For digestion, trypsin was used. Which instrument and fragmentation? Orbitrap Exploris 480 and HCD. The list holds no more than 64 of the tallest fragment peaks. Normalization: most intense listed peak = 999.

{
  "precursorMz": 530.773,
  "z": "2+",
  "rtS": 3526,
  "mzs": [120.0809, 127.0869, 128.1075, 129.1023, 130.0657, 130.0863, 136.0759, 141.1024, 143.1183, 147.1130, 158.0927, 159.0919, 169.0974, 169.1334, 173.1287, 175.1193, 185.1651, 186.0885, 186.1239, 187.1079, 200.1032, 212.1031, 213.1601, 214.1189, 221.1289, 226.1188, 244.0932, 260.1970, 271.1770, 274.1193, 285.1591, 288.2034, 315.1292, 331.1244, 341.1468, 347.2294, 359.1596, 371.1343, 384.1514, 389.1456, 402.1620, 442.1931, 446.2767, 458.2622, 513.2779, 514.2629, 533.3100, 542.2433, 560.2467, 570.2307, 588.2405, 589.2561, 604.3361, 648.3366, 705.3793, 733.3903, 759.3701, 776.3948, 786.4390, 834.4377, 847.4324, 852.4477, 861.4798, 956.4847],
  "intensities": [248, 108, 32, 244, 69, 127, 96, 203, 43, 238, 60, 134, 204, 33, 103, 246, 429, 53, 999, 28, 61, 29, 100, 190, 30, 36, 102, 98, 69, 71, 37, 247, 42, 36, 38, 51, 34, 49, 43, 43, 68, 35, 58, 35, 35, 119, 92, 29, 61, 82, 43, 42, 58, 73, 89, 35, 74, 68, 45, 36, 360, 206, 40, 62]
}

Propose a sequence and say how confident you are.
NVAQDSWIK
Confidence in the match: firm
Other possibilities: none

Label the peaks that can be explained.
m/z 147.11: y1
m/z 260.20: y2
m/z 446.28: y3
m/z 533.31: y4
m/z 648.34: y5
m/z 776.39: y6
m/z 847.43: y7
m/z 214.12: b2
m/z 285.16: b3
m/z 129.10: y1-H2O
m/z 130.09: y1-NH3
m/z 759.37: y6-NH3
m/z 186.12: a2
m/z 315.13: internal-AQD
m/z 331.12: internal-QDS
m/z 371.13: internal-DSW-H2O
m/z 389.15: internal-DSW
m/z 402.16: internal-AQDS
m/z 159.09: W immonium

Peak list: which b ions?
b2 and b3.